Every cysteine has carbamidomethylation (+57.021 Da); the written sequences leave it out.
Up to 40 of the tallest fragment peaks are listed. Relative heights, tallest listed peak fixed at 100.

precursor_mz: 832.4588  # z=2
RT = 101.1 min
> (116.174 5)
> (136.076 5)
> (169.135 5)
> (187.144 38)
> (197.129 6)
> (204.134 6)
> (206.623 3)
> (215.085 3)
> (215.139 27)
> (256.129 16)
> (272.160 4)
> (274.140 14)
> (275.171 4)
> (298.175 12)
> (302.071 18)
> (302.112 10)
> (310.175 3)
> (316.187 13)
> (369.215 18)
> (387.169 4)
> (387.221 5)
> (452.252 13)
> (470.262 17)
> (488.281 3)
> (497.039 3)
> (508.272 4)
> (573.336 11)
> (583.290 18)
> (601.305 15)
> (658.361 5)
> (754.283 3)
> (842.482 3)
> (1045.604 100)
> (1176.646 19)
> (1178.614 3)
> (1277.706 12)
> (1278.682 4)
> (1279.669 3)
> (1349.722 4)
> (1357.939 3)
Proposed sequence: TLTATMPVYLNALAGK
P(correct): 0.99
Mods: none
Chemical formula: C75H126N18O22S
Error: +0.9 ppm
Share of listed intensity explained: 74%
Bond coverage: 8 of 15
Observed mass: 1662.903 Da
Peak identities:
> (116.174 5) (unassigned)
> (136.076 5) (imm(Y))
> (169.135 5) (unassigned)
> (187.144 38) (a(2))
> (197.129 6) (b(2)-H2O)
> (204.134 6) (y(2))
> (206.623 3) (unassigned)
> (215.085 3) (unassigned)
> (215.139 27) (b(2))
> (256.129 16) (internal TAT-H2O)
> (272.160 4) (unassigned)
> (274.140 14) (internal TAT)
> (275.171 4) (y(3))
> (298.175 12) (b(3)-H2O)
> (302.071 18) (unassigned)
> (302.112 10) (unassigned)
> (310.175 3) (unassigned)
> (316.187 13) (b(3))
> (369.215 18) (b(4)-H2O)
> (387.169 4) (unassigned)
> (387.221 5) (b(4))
> (452.252 13) (unassigned)
> (470.262 17) (b(5)-H2O)
> (488.281 3) (unassigned)
> (497.039 3) (unassigned)
> (508.272 4) (unassigned)
> (573.336 11) (y(6))
> (583.290 18) (unassigned)
> (601.305 15) (b(6)-H2O)
> (658.361 5) (internal PVYLNA)
> (754.283 3) (unassigned)
> (842.482 3) (unassigned)
> (1045.604 100) (y(10))
> (1176.646 19) (y(11))
> (1178.614 3) (unassigned)
> (1277.706 12) (y(12))
> (1278.682 4) (unassigned)
> (1279.669 3) (unassigned)
> (1349.722 4) (unassigned)
> (1357.939 3) (unassigned)

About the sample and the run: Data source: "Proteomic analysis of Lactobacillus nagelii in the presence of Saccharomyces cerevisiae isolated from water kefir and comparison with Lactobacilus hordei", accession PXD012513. The sample: organism: Liquorilactobacillus hordei; strain: TMW 1.1822; material: whole culture cells; treatment: none (single culture); time: 10 hour; medium: water kefir medium. The digesting enzyme was trypsin. Instrument used: Q Exactive HF. Fragmentation used: HCD.